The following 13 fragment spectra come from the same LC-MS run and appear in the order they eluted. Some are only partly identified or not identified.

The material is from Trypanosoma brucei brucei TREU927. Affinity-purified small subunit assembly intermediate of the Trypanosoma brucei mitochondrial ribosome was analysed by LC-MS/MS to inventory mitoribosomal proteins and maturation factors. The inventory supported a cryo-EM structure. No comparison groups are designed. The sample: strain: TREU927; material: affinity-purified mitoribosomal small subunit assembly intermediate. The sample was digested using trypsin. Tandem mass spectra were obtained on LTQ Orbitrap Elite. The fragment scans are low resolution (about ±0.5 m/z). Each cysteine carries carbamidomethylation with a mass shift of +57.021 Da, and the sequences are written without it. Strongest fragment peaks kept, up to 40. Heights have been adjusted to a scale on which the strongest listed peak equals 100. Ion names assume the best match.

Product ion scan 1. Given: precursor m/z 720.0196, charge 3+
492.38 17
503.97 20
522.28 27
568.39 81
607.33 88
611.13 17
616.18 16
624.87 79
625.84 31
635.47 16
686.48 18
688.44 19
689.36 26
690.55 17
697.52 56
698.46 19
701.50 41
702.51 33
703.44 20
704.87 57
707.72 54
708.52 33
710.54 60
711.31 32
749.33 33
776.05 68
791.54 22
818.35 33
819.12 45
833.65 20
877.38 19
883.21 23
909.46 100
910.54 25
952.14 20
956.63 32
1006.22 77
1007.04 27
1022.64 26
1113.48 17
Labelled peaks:
522.28: y4
635.47: y5
749.33: y6
909.46: y7
1022.64: y8
776.05: y13(2+)
833.65: y14(2+)
492.38: b4
607.33: b5
791.54: b7
503.97: b9(2+)
568.39: b10(2+)
624.87: b11(2+)
704.87: b12(2+)
818.35: b14(2+)
956.63: b16(2+)
1006.22: b17(2+)
686.48: b6-H2O
883.21: y15(2+) or b15(2+)
910.54: y7 iso1
Suggested sequence: VRHVDPSTNEICNIEM[Oxidation]VK at M+1
Confidence in the match: secure
Calculated mass: 2156.0354 Da
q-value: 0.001
From protein: KOW domain-containing protein (Tb03.30P12.320, Q57ZE0)
Taxon: Trypanosoma brucei
Residues whose order the peaks leave open: V1-V4, P6-S7, T8-N9, E15-M16

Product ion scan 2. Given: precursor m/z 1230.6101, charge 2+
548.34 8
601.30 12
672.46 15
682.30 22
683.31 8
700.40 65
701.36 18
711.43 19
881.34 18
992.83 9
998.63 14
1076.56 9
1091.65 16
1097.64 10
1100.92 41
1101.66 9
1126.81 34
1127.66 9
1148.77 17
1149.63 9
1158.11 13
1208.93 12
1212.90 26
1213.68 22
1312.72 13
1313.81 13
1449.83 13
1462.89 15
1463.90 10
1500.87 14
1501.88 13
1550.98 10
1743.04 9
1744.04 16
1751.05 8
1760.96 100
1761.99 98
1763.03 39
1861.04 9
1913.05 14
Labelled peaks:
548.34: y6
711.43: y7
998.63: y10
1097.64: y11
1312.72: y13
1449.83: y14
1550.98: y15
1760.96: y17
881.34: y17(2+)
1126.81: y22(2+)
601.30: b6
700.40: b7
1148.77: b11
1462.89: b14
1913.05: b18
992.83: b19(2+)
1100.92: b21(2+)
1743.04: y17-H2O
1744.04: y17-NH3
672.46: a7
682.30: b7-H2O or b13(2+)
701.36: b7 iso1
1149.63: b11 iso1
1313.81: y13 iso1
1463.90: b14 iso1
1761.99: y17 iso1
Suggested sequence: HATYGAVPLTHSQVTSVYATDGGK
Confidence in the match: secure
Calculated mass: 2459.2081 Da
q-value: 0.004
From protein: Uncharacterized protein (Tb06.26G9.580, Q587C2)
Taxon: Trypanosoma brucei
Residues whose order the peaks leave open: H1-A2, T3-A6, P8-L9, S12-Q13, T15-V17, T20-D21, G22-K24

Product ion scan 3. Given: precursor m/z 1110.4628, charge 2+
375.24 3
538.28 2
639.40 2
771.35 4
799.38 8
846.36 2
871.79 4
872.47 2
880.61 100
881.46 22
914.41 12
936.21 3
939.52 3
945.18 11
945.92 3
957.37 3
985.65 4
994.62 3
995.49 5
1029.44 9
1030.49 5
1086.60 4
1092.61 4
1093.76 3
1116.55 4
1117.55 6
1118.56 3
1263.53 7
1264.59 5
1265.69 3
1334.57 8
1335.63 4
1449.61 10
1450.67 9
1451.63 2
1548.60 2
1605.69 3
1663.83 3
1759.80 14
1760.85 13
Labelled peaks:
375.24: y3
538.28: y4
639.40: y5
799.38: y6
914.41: y7
1029.44: y8
1116.55: y9
1263.53: y10
1334.57: y11
1449.61: y12
1548.60: y13
1605.69: y14
1759.80: y16
880.61: y16(2+)
945.18: y17(2+)
994.62: y18(2+)
771.35: b8
957.37: b10
939.52: b10-H2O
1086.60: b11-H2O
1030.49: y8 iso1
1264.59: y10 iso1
1335.63: y11 iso1
1450.67: y12 iso1
1760.85: y16 iso1
Suggested sequence: TMVEPGGVDAFSN[Deamidated]DCTYAER
Confidence in the match: secure
Calculated mass: 2218.9147 Da
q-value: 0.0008
From protein: DUF4460 domain-containing protein (Tb09.160.1280, Q38FQ8)
Taxon: Trypanosoma brucei
Residues whose order the peaks leave open: T1-M2, P5-G6, A18-R20

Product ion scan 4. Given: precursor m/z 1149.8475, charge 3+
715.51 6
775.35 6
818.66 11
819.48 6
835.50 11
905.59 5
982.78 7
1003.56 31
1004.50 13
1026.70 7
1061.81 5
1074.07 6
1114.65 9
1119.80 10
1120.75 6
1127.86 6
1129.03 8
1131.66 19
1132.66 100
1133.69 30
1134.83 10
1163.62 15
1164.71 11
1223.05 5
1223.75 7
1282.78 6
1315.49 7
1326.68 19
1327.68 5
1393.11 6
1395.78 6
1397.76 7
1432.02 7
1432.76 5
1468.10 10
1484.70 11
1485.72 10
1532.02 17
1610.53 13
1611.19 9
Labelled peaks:
1003.56: y8
1163.62: y9
1326.68: y10
1397.76: y11
1484.70: y12
1432.02: y24(2+)
1282.78: b12
982.78: b18(2+)
1061.81: b20(2+)
1223.05: b22(2+)
1315.49: b24(2+)
1532.02: y26(2+) or b27(2+)
1004.50: y8 iso1
1164.71: y9 iso1
1327.68: y10 iso1
1485.72: y12 iso1
Suggested sequence: TGQVEAGQCTLHPDIVAWSAYCPSCSWRPN
Confidence in the match: probable
Calculated mass: 3446.5231 Da
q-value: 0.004
From protein: Treble clef zinc finger domain-containing protein (Tb10.61.3110, Q388L7)
Taxon: Trypanosoma brucei
Residues whose order the peaks leave open: T1-A6, G7-H12, P13-W18, P23-S24, C25-N30

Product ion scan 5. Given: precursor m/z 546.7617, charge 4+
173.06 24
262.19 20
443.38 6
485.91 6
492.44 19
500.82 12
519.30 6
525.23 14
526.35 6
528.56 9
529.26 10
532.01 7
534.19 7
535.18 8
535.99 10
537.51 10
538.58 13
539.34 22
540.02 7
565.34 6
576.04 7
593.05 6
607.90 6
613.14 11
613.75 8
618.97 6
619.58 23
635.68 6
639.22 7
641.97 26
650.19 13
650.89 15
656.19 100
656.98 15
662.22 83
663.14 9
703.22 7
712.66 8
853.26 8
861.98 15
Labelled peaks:
535.99: y4
650.19: y5
535.18: b4
519.30: y4-NH3
607.90: y10-H2O(2+)
Suggested sequence: LYEEECKNMSLHNFTLR
Confidence in the match: outside chance

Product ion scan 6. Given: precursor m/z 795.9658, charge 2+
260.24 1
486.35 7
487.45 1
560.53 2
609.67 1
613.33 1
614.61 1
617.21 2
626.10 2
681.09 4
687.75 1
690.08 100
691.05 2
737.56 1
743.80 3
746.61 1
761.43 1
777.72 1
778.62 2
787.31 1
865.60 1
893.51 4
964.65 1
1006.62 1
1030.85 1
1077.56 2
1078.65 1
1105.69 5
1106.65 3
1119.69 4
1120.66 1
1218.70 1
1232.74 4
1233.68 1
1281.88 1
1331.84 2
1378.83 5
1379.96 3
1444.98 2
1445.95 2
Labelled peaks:
260.24: y2
1378.83: y13
690.08: y13(2+)
1105.69: b11
1218.70: b12
1331.84: b13
681.09: y13-H2O(2+)
893.51: b9-H2O
1106.65: b11 iso1
1379.96: y13 iso1
Suggested sequence: VIPGFIVQGGDILLK and a sodium ion in place of a proton (+21.982 Da), position not fixed by the fragments
Confidence in the match: probable
From protein: Peptidyl-prolyl cis-trans isomerase (Tb07.28B13.640, Q57WF8)
Taxon: Trypanosoma brucei

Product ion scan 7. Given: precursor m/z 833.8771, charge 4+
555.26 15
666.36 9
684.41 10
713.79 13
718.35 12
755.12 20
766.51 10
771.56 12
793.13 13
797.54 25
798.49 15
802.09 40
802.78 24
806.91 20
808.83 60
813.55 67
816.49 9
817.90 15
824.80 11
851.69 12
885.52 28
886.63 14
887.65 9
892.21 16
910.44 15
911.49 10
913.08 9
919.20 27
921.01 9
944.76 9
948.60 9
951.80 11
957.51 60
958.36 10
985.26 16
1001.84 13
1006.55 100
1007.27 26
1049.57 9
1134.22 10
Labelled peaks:
555.26: y4
684.41: y5
797.54: y6
910.44: y7
766.51: y12(2+)
802.09: y13(2+)
851.69: y14(2+)
944.76: y16(2+)
957.51: y24(3+)
1006.55: y25(3+)
816.49: b13(2+)
1049.57: b17-H2O(2+)
808.83: y20(3+) or b20(3+)
798.49: y6 iso1
911.49: y7 iso1
Suggested sequence: EWFDTTEHM[Oxidation]HN[Deamidated]DAVAWQLGHLLETCFK
Confidence in the match: uncertain
Other candidates: EWFDTTEHM[Oxidation]HNDAVAWQLGHLLETCFK at M+1 (uncertain)
The extra dalton could be deamidation or an isotope peak.
From protein: Enoyl-CoA hydratase/isomerase domain-containing protein (Tb11.01.1910, Q383R4)
Taxon: Trypanosoma brucei

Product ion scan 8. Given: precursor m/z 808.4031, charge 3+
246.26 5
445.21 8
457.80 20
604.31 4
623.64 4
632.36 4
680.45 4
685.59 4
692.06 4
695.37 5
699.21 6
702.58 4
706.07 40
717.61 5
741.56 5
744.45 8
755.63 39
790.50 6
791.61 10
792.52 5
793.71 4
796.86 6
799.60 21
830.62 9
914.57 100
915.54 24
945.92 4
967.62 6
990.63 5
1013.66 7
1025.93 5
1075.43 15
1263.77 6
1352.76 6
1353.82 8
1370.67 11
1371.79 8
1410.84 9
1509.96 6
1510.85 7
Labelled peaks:
702.58: y7
914.57: y9
457.80: y9(2+)
1013.66: y10
604.31: b5
830.62: b7
990.63: b8
1263.77: b11
632.36: b11(2+)
1410.84: b12
706.07: b12(2+)
1509.96: b13
755.63: b13(2+)
1075.43: b20(2+)
799.60: y8-H2O
623.64: b11-H2O(2+)
915.54: y9 iso1
Suggested sequence: LSFQQLLCGSEFVPDDAAAVQK
Confidence in the match: probable
Calculated mass: 2422.1839 Da
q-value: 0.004
From protein: Uncharacterized protein (Tb06.3A7.700, Q585C7)
Taxon: Trypanosoma brucei
Residues whose order the peaks leave open: L1-Q5, G9-E11, P14-D15, D16-V20, Q21-K22

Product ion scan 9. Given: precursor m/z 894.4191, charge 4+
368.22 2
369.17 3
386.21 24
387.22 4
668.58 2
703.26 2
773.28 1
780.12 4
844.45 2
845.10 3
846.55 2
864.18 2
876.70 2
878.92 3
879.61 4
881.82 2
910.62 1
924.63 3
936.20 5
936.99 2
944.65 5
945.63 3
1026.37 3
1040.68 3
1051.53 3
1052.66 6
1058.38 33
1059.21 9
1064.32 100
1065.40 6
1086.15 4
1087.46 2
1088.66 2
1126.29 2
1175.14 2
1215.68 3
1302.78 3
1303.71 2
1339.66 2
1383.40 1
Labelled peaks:
386.21: y3
924.63: y7
780.12: y12(2+)
1086.15: y18(2+)
944.65: b18(2+)
1052.66: b20(2+)
368.22: y3-H2O
369.17: y3-NH3
387.22: y3 iso1
Suggested sequence: QALLSSLEGPLPCPAAEDESLYRDYLFDPNR plus a potassium ion in place of a proton (+37.956 Da), site not determined
Confidence in the match: uncertain

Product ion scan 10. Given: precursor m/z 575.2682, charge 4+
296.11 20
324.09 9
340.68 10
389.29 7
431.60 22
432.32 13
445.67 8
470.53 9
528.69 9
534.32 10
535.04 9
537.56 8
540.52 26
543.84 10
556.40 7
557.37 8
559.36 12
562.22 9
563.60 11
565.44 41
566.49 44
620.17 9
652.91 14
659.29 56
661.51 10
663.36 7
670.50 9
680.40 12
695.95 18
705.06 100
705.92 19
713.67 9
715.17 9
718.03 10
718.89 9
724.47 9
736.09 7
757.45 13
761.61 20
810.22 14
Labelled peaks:
556.40: y4
670.50: y5
757.45: y6
661.51: y11(2+)
705.06: y12(2+)
761.61: y13(2+)
810.22: y14(2+)
659.29: y17(3+)
713.67: y18(3+)
324.09: b2
565.44: b4
680.40: b5
340.68: b5(2+)
389.29: b6(2+)
445.67: b7(2+)
736.09: b12(2+)
663.36: b5-NH3
296.11: a2
Suggested sequence: CYIKDPLSELVNASNDFFK and a potassium ion in place of a proton (+37.956 Da), position not fixed by the fragments
Confidence in the match: probable
From protein: Uncharacterized protein (Tb07.28B13.610, Q57WG1)
Taxon: Trypanosoma brucei

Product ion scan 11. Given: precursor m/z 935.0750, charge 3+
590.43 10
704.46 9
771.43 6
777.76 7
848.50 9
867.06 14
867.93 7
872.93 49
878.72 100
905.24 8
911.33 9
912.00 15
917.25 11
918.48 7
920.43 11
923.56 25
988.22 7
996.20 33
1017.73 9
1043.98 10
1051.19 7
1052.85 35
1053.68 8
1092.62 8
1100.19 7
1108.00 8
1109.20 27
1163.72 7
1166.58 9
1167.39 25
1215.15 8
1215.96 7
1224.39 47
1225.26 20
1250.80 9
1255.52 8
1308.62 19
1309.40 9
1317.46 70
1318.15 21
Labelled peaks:
590.43: y5
704.46: y6
1092.62: y10
1163.72: y11
1250.80: y12
996.20: y17(2+)
1052.85: y18(2+)
1109.20: y19(2+)
1166.58: y20(2+)
1224.39: y21(2+)
1317.46: y22(2+)
777.76: b12(2+)
1100.19: y19-H2O(2+)
1215.15: y21-H2O(2+)
923.56: b8-H2O or y16-NH3(2+)
Suggested sequence: AVWDDLLQQMWESAGTTENPQSMK with a potassium ion in place of a proton (+37.956 Da); the site is not settled
Confidence in the match: probable
From protein: Oxidoreductase, putative (Tb09.160.5260, Q38EM5)
Taxon: Trypanosoma brucei

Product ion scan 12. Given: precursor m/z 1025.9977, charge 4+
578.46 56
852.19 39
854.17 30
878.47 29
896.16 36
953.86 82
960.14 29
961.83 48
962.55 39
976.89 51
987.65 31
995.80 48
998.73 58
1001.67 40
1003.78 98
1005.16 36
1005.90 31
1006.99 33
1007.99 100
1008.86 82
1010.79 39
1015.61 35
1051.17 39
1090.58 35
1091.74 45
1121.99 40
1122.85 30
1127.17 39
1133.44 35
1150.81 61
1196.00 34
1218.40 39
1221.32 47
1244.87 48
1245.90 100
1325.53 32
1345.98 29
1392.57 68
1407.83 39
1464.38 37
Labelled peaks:
1015.61: y9
1407.83: y27(2+)
1464.38: y28(2+)
987.65: b10
1221.32: b25(2+)
Suggested sequence: SVTENGSALQSVLSNALQASSLLGLNENSAEMESYSSSPK at M+1
Confidence in the match: outside chance

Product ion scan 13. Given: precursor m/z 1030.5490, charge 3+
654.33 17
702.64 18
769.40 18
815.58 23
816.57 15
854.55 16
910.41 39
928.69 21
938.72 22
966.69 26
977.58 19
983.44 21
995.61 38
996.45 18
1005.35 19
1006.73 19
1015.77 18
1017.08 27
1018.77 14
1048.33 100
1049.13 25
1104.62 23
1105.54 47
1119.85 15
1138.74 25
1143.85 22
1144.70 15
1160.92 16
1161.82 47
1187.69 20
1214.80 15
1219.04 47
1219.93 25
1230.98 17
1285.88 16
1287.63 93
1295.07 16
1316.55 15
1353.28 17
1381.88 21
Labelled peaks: no assignments
Suggested sequence: unknown